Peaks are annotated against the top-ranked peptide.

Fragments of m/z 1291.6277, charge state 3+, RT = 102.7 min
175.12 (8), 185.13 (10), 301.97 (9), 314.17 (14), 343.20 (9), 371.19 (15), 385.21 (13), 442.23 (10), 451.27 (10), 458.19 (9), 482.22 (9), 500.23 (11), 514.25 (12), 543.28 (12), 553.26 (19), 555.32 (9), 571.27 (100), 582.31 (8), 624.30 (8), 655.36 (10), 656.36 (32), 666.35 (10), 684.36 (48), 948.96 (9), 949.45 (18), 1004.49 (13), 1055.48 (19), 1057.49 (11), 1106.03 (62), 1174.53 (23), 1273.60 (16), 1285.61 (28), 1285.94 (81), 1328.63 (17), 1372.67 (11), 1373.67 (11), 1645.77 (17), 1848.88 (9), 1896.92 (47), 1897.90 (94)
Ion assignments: y1 175.12, y9 1174.53, y11 1328.63, y15 1848.88, y18^2 1057.49, y19^2 1106.03, y8-H2O^2 514.25, b15-NH3 1645.77, b19-NH3^2 1004.49, precursor-H2O^3 1285.61, precursor-NH3^3 1285.94, int(PGELSS) 571.27
Call: QPIGTSAQTDKDYKEPPPAPFFEPGELSSWSFYR
Match confidence: 0.60
Other contenders: something else (0.40)

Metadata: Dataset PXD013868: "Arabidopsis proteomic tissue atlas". organism=Arabidopsis thaliana. The sample: strain: Columbia-0; genotype: wild type. The protease used was trypsin. Fragmentation by HCD; spectra measured on Q Exactive HF.